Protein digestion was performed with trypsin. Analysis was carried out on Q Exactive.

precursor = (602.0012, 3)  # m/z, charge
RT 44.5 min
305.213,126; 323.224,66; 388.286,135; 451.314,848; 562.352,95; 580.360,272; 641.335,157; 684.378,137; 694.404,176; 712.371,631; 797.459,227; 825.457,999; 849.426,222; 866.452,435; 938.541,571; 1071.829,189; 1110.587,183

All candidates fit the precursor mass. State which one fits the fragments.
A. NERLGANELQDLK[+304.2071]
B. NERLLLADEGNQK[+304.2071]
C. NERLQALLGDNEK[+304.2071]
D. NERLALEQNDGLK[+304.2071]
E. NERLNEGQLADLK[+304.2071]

C, peptide NERLQALLGDNEK[+304.2071].

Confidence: very high
Peaks accounted for: 305.213 intact tag, 451.314 y1, 562.352 y2-H2O, 580.360 y2, 641.335 b5, 684.378 a6, 694.404 y3, 712.371 b6, 797.459 a7, 825.457 b7, 849.426 y5-NH3, 866.452 y5, 938.541 b8, 1110.587 b10